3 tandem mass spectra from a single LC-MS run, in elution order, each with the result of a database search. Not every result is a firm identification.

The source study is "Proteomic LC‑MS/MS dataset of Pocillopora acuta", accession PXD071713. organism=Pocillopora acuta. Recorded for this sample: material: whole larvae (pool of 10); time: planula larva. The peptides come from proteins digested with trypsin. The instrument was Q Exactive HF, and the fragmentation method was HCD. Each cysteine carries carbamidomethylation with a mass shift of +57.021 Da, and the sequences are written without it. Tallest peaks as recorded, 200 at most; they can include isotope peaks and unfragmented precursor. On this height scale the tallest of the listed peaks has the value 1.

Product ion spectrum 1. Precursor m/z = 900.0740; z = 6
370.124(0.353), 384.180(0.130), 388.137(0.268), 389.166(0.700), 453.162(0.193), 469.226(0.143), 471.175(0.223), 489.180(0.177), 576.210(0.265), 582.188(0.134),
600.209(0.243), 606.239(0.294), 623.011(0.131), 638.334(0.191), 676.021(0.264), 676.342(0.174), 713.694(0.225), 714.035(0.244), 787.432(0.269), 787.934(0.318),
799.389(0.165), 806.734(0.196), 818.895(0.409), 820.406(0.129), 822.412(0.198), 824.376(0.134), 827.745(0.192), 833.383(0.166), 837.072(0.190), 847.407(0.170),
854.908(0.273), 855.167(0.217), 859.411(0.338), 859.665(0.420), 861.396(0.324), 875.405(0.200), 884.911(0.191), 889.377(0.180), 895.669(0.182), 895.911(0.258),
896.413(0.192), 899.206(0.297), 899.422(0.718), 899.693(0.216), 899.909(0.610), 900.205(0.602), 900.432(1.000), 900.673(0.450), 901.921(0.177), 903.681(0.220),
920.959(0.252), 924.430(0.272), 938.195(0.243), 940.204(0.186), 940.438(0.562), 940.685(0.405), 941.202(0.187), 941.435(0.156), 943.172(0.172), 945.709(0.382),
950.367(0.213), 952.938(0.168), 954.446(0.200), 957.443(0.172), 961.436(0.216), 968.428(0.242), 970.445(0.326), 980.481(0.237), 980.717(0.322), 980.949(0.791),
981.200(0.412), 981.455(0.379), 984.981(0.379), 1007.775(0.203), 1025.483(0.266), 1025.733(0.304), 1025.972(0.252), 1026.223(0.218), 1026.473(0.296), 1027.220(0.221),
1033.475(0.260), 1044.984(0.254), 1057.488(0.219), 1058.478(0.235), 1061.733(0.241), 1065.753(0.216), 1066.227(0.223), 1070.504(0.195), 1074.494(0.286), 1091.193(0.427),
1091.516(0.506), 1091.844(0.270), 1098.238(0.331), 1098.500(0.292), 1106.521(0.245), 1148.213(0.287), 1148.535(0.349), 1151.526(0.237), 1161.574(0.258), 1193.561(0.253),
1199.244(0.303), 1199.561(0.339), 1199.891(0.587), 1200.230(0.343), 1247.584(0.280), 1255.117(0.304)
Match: none found

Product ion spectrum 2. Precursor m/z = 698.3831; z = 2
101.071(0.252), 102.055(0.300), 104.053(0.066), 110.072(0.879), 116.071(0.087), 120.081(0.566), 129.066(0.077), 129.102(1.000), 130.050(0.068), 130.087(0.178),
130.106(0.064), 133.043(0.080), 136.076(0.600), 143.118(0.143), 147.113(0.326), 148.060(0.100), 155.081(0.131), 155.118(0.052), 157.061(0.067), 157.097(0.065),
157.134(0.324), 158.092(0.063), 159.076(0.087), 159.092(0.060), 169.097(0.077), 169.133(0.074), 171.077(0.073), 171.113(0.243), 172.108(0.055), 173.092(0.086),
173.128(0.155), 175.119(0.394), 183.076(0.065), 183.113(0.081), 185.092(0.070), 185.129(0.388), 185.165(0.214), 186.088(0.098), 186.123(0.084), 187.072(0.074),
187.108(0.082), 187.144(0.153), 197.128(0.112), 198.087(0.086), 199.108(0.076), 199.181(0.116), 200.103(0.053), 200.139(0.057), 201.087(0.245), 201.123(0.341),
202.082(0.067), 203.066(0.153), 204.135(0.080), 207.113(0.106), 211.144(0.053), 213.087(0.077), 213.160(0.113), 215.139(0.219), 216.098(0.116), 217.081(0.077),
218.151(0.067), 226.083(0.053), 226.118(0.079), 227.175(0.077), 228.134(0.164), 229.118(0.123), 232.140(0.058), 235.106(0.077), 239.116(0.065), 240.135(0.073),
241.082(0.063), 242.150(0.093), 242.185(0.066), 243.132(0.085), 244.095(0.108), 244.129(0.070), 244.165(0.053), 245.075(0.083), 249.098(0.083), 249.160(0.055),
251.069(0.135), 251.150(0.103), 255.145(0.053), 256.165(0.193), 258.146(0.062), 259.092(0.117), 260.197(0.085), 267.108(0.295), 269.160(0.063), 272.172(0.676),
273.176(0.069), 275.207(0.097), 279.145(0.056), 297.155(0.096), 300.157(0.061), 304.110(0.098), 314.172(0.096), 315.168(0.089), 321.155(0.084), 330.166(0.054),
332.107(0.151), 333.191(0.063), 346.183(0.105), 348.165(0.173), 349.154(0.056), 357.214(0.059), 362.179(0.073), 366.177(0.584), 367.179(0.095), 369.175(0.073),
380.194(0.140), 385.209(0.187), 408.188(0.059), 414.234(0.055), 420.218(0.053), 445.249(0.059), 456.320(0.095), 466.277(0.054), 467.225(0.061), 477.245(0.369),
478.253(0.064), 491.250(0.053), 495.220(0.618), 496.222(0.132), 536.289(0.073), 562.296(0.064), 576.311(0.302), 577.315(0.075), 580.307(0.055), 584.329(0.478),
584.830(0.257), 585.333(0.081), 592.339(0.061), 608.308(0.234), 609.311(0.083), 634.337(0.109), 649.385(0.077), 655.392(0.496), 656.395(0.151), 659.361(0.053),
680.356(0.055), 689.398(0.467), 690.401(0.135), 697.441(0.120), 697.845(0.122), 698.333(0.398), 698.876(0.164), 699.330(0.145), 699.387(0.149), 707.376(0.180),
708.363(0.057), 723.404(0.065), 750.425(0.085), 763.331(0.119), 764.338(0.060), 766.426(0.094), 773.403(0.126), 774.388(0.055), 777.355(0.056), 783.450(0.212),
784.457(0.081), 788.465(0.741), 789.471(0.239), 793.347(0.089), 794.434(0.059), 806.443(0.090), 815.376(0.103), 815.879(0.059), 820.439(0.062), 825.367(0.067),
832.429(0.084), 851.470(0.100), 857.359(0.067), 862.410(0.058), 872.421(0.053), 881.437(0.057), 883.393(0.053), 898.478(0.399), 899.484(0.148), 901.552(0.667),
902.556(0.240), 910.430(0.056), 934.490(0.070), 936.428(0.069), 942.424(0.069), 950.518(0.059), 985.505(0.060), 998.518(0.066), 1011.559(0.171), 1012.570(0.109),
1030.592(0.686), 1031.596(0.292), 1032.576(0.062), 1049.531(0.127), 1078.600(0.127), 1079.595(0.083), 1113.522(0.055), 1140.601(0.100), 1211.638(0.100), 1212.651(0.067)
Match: ALAEIDQPLVNGR
How sure: 0.90
Matched peaks:
y6: 655.392
y8: 898.478
y1: 175.119
b2: 185.129
a2: 157.134
imm. E: 102.055
imm. Q: 101.071
y7: 783.450
b3: 256.165
b4: 385.209
y9: 1011.559
y6 isotope: 656.395
y8 isotope: 899.484
y9 isotope: 1012.570
y3: 346.183
y11: 1211.638
y10: 1140.601
y7-NH3: 766.426
y7 isotope: 784.457
b9-NH3: 934.490
y11 isotope: 1212.651
y10-NH3^2: 562.296
y1-NH3: 158.092
b10-H2O: 1032.576
y4: 445.249
a4: 357.214
y2: 232.140
Probable co-eluting peptide: DIHEIVLVGGSTR (2+), giving b2 229.118, b3 366.177, y4 420.218, y5 477.245, b4 495.220, y6 576.311, b5 608.308, y7 689.398, b6 707.376, y8 788.465, y9 901.552, y10 1030.592

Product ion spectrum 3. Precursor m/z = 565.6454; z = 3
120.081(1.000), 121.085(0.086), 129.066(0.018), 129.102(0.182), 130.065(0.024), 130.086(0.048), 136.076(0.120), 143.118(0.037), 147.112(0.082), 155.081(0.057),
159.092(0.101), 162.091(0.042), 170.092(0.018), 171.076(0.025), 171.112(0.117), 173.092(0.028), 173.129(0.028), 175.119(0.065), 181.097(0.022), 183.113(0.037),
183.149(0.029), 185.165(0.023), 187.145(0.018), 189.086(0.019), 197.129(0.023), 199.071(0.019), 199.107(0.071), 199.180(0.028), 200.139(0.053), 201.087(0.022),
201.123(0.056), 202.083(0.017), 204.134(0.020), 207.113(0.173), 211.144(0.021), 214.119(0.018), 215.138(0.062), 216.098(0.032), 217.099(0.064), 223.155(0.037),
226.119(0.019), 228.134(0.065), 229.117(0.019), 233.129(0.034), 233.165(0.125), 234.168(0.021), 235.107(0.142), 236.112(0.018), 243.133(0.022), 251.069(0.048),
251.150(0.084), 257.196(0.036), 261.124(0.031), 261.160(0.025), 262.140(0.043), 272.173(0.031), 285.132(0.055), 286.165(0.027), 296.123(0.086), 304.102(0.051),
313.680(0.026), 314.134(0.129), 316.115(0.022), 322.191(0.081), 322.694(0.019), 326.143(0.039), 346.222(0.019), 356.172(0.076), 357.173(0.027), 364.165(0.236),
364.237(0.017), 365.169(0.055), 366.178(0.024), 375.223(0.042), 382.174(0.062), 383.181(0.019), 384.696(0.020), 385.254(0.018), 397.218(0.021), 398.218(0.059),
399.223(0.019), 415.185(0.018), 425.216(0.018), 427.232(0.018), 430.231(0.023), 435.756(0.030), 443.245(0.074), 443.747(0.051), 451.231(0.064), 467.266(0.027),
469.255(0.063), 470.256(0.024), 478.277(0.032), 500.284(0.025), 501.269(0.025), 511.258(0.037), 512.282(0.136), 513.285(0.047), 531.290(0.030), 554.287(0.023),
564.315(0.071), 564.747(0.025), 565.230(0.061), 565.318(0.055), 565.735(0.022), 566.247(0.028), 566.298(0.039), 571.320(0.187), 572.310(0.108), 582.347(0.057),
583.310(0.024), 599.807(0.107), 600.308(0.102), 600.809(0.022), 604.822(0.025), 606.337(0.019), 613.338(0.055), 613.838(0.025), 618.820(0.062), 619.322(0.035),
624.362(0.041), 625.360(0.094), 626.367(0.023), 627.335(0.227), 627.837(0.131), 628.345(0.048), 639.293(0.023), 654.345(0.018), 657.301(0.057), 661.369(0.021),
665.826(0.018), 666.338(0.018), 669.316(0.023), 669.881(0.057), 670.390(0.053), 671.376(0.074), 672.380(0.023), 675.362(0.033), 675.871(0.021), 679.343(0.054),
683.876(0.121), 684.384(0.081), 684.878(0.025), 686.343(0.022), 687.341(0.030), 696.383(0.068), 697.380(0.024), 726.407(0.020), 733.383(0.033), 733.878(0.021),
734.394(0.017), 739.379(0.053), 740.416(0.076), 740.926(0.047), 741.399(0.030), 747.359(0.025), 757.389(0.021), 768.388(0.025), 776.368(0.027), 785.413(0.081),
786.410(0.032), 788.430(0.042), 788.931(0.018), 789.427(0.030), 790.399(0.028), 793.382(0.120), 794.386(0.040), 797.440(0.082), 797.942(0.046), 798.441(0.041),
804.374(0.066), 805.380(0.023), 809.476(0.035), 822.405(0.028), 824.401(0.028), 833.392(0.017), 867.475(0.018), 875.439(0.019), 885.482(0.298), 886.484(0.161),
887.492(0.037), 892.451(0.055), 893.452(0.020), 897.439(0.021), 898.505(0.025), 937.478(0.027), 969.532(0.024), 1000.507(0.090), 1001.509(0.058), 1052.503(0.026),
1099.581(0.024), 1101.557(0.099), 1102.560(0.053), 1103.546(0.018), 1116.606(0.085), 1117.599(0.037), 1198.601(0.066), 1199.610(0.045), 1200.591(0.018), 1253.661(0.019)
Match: TLLNHVM(+15.99)TRIDIPR
How sure: 0.60
Could also be: other, probability 0.40
Matched peaks:
y10^2: 627.335
y10^2 isotope: 627.837
y8-NH3: 1000.507
y9: 1116.606
y13^2: 797.440
y1: 175.119
y10-NH3^2: 618.820
b2: 215.138
y8-NH3 isotope: 1001.509
y13^2 isotope: 797.942
y13-H2O^2: 788.430
y13^2 2nd isotope: 798.441
y10-NH3^2 isotope: 619.322
y11-H2O^2: 675.362
y2: 272.173
y7^2: 435.756
y13-H2O^2 2nd isotope: 789.427
y4: 500.284
y9-NH3: 1099.581
b2-H2O: 197.129
b6-NH3: 661.369
y10: 1253.661
y13-H2O^2 isotope: 788.931
a2: 187.145
y3: 385.254